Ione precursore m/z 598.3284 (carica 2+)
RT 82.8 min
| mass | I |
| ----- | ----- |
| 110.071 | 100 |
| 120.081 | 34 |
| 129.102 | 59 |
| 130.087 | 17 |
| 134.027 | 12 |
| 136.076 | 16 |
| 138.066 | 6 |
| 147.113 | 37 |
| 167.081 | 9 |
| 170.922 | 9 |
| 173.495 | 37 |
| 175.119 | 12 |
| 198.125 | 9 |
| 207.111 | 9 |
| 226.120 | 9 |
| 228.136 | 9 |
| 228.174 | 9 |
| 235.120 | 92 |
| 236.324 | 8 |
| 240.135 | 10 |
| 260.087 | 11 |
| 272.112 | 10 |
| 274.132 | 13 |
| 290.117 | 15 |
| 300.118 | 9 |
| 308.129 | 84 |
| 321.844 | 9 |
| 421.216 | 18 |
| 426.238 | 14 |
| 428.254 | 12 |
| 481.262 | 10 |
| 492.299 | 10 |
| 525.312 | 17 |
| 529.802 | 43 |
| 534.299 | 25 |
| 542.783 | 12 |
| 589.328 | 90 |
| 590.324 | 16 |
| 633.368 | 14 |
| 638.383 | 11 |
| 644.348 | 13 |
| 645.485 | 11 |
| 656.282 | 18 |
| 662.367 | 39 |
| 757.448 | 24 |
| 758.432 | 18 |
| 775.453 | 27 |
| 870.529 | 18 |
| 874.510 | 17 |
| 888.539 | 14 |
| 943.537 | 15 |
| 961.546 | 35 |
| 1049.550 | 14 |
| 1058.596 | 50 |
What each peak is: 110.071 = immonium H, 235.120 = b2, 589.328 = precursor-H2O++, 308.129 = y2, 129.102 = y1-H2O, 1058.596 = y9, 529.802 = y9++, 662.367 = b6, 147.113 = y1, 961.546 = y8, 775.453 = b7, 534.299 = y4, 757.448 = b7-H2O, 421.216 = y3, 758.432 = b7-NH3, 870.529 = b8-H2O, 130.087 = y1-NH3, 874.510 = y7, 290.117 = y2-H2O, 943.537 = y8-H2O, 426.238 = internal-PSLQ, 888.539 = b8, 633.368 = y5, 1049.550 = b9, 644.348 = b6-H2O, 428.254 = internal-SLQV, 228.136 = internal-QV
Sequence: HPSLQVLIC[+58.0055]K
Reliability: very strong
Also possible: none in contention
Modifications: carboxymethylation on C9; Formula: C53H90N14O15S; Monoisotopic mass: 1194.6431 Da; Precursor mass error: -0.7 ppm; Backbone bonds with an ion: 8 of 9; Protein match: Transcriptional regulator ATRX (ATRX, P46100); Position in protein: 189-198; Protein's organism: Homo sapiens; Neutral mass: 1194.642 Da

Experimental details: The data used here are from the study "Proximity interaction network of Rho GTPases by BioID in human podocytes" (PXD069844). This sample is of Homo sapiens origin. Sample details: material: immortalized podocytes, streptavidin pulldown; treatment: BioID bait Rac1; genotype: wild type. Enzyme: trypsin. Instrument = Orbitrap Fusion.